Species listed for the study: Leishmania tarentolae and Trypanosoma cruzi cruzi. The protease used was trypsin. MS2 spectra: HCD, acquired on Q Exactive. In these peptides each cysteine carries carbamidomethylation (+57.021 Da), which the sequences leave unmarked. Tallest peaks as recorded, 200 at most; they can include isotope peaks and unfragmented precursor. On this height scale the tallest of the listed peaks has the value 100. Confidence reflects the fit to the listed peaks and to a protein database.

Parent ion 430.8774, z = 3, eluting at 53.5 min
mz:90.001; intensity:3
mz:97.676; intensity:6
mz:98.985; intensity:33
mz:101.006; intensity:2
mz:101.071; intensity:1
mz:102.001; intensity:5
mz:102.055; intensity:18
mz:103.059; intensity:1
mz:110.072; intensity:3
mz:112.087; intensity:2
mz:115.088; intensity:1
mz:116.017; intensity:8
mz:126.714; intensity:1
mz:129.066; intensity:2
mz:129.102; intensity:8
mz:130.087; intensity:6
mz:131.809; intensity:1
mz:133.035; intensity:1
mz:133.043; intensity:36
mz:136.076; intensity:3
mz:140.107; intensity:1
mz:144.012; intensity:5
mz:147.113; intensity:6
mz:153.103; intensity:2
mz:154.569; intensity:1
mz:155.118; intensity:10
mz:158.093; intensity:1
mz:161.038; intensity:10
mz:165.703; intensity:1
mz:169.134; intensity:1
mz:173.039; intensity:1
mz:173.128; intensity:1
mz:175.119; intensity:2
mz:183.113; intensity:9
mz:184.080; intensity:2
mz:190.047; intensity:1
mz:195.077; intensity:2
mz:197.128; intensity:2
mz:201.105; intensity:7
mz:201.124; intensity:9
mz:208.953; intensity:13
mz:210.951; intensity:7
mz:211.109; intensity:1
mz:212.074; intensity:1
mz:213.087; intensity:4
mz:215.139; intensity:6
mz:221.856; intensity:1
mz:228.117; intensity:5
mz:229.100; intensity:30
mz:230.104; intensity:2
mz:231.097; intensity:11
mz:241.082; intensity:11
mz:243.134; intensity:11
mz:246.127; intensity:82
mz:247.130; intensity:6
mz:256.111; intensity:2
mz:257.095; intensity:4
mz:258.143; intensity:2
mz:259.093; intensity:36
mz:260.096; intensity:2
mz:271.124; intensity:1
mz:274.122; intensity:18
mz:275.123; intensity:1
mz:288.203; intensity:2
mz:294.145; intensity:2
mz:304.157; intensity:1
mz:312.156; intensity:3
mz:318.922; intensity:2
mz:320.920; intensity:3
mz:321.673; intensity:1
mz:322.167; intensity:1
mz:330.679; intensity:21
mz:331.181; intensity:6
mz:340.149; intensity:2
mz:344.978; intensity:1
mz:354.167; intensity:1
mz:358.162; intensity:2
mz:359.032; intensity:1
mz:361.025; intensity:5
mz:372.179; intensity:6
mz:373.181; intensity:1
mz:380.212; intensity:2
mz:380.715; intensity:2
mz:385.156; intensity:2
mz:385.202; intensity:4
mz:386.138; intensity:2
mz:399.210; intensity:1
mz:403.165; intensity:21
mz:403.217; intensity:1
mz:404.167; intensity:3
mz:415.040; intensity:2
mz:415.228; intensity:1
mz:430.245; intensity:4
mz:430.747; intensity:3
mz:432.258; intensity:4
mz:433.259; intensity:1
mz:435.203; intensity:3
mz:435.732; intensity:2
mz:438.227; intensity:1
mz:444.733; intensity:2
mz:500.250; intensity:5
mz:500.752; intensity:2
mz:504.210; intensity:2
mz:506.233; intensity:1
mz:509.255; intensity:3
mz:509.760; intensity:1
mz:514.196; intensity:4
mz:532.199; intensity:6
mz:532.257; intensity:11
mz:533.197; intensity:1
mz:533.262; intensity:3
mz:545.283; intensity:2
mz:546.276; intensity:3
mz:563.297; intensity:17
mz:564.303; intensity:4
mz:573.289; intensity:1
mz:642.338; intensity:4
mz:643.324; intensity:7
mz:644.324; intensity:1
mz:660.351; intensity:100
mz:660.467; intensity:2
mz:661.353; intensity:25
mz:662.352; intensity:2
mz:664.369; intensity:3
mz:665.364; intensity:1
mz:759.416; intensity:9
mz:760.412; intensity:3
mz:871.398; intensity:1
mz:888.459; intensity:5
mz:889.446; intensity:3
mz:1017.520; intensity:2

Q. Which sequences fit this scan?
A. CLEEVPMREK
Chance of being right: 0.99

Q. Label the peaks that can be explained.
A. 147.113 (y1), 563.297 (y4), 660.351 (y5), 330.679 (y5(2+)), 759.416 (y6), 380.212 (y6(2+)), 888.459 (y7), 444.733 (y7(2+)), 509.255 (y8(2+)), 274.122 (b2), 403.165 (b3), 129.102 (y1-H2O), 130.087 (y1-NH3), 258.143 (y2-H2O), 415.228 (y3-NH3), 545.283 (y4-H2O), 642.338 (y5-H2O), 643.324 (y5-NH3), 321.673 (y5-H2O(2+)), 322.167 (y5-NH3(2+)), 435.732 (y7-H2O(2+)), 500.250 (y8-H2O(2+)), 256.111 (b2-H2O), 385.156 (b3-H2O), 514.196 (b4-H2O), 133.043 (a1), 246.127 (a2), 169.134 (int(VP-CO)), 197.128 (int(VP)), 201.105 (int(PM-CO)), 215.139 (int(LE-CO)), 229.100 (int(PM)), 231.097 (int(EE-CO)), 241.082 (int(EE-H2O)), 243.134 (int(LE)), 259.093 (int(EE)), 340.149 (int(EEV-H2O)), 354.167 (int(LEE-H2O)), 358.162 (int(EEV)), 372.179 (int(LEE)), 385.202 (int(PMR)), 102.055 (immonium E), 112.087 (immonium R-NH3), 103.059 (immonium E M+1), 230.104 (int(PM) M+1), 247.130 (a2 M+1), 260.096 (int(EE) M+1), 275.123 (b2 M+1), 331.181 (y5(2+) M+1), 373.181 (int(LEE) M+1), 380.715 (y6(2+) M+1), 404.167 (b3 M+1), 500.752 (y8-H2O(2+) M+1), 509.760 (y8(2+) M+1), 564.303 (y4 M+1), 644.324 (y5-NH3 M+1), 661.353 (y5 M+1), 662.352 (y5 M+2)

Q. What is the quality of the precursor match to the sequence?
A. The calculated m/z comes out at 430.8775, for an error of -0.3 ppm.